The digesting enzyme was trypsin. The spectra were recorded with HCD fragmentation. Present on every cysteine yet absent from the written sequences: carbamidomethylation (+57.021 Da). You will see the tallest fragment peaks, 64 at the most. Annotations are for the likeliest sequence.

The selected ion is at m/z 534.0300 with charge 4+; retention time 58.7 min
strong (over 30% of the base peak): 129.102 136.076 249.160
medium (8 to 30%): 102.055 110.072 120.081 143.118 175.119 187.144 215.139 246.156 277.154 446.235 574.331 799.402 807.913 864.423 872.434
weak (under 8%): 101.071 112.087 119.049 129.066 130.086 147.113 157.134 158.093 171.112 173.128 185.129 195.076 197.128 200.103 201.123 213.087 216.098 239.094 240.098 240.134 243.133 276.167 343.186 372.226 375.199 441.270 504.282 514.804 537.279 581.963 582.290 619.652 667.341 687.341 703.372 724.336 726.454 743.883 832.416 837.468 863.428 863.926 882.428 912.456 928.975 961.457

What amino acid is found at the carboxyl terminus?
That is arginine (R).

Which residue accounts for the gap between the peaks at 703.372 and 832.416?
The peaks are 129.044 apart, matching glutamate (E) with residue mass 129.043.

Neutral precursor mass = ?
Mass (neutral) 2132.091 Da, computed as (m/z − 1.00728) × 4.

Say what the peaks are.
101.071 imm Q
102.055 imm E
112.087 imm R-NH3
136.076 imm Y
158.093 y1-NH3+
175.119 y1+
215.139 int LE-CO
243.133 int LE
246.156 y2+
249.160 a2+
277.154 b2+
343.186 y6-H2O++
372.226 b3-H2O+
375.199 y3+
446.235 y4+
574.331 y5+
581.963 y14+++
619.652 y15+++
687.341 y11++
703.372 y6+
743.883 y12++
799.402 y13-NH3++
807.913 y13++
832.416 y7+
863.428 y14-H2O++
863.926 y14-NH3++
864.423 y14-NH3++ isotope
872.434 y14++
928.975 y15++
961.457 y8+

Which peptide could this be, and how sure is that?
LYLEQLRQQEEEKAEAR
Chance of being right: 99%

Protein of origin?
U3 small nucleolar RNA-interacting protein 2 (RRP9, O43818), residues 85 to 101.

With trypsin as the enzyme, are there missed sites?
2, C-terminal to R7 and K13.